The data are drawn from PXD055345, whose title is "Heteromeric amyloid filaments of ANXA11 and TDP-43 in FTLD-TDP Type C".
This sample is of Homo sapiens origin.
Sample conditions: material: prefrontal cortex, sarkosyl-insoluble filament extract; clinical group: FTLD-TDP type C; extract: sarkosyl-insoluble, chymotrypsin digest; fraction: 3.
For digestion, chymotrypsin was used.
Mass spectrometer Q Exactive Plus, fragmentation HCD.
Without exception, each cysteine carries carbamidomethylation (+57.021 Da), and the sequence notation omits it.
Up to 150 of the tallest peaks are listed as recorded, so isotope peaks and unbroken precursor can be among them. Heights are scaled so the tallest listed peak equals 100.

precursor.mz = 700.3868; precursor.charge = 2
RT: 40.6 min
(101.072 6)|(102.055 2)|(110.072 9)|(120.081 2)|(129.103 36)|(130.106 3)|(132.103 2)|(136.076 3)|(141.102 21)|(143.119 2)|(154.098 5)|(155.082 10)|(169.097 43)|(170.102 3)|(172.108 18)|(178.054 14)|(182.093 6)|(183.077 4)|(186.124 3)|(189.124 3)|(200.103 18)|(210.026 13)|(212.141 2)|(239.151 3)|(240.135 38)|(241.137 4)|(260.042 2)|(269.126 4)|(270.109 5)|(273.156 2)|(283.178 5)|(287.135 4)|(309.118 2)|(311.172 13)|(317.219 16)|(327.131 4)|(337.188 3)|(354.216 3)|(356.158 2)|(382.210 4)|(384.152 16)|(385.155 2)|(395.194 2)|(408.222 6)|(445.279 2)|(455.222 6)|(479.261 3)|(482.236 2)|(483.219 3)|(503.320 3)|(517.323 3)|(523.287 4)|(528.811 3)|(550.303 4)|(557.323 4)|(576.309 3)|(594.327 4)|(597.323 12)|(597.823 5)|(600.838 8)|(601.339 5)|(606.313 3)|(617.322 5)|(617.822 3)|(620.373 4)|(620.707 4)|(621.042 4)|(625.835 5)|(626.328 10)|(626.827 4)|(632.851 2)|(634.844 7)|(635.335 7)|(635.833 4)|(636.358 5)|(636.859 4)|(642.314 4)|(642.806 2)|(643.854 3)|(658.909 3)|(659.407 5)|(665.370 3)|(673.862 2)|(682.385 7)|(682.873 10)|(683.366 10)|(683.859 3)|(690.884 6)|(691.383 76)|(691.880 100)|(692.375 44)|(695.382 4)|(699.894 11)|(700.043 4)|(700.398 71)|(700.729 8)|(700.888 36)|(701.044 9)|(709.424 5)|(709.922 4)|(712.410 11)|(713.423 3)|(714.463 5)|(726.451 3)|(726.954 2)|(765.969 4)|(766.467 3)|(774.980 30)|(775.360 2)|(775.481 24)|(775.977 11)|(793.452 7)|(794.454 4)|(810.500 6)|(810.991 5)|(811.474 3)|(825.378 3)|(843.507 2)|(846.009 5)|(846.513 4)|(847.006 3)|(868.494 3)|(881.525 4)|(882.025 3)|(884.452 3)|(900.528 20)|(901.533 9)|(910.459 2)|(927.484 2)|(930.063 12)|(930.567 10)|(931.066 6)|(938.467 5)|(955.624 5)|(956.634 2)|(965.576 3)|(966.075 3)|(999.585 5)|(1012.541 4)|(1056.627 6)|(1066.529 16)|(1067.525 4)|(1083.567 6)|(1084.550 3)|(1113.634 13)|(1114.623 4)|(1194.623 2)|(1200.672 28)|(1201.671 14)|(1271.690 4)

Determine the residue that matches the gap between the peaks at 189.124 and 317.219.
The distance between the peaks is 128.095, which fits the residue mass of lysine (K), 128.095.

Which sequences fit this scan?
QASGGVGERLQKGL
How sure: very strong

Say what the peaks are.
a1+: 101.072
imm(E): 102.055
y1+: 132.103
a2+: 172.108
b2-H2O+: 182.093
b2-NH3+: 183.077
int. KG: 186.124
y2+: 189.124
b2+: 200.103
b3-H2O+: 269.126
b3-NH3+: 270.109
b3+: 287.135
y3+: 317.219
b4-NH3+: 327.131
b5-NH3+: 384.152
b5-NH3+ isotope: 385.155
y4+: 445.279
b6-H2O+: 482.236
b6-NH3+: 483.219
y10++: 528.811
y11++: 557.323
b12-H2O++: 597.323
b12-H2O++ isotope: 597.823
y12++: 600.838
y12++ isotope: 601.339
b13-H2O++: 625.835
b13-NH3++: 626.328
b13-NH3++ isotope: 626.827
b13++: 634.844
y13++: 636.358
y13++ isotope: 636.859
p-H2O++: 691.383
p-NH3++: 691.880
p-NH3++ isotope: 692.375
y6+: 714.463
b9-NH3+: 825.378
y7+: 843.507
y8+: 900.528
y8+ isotope: 901.533
b10-NH3+: 938.467
y10+: 1056.627
b11-NH3+: 1066.529
b11-NH3+ isotope: 1067.525
y11+: 1113.634
b12-NH3+: 1194.623
y12+: 1200.672
y12+ isotope: 1201.671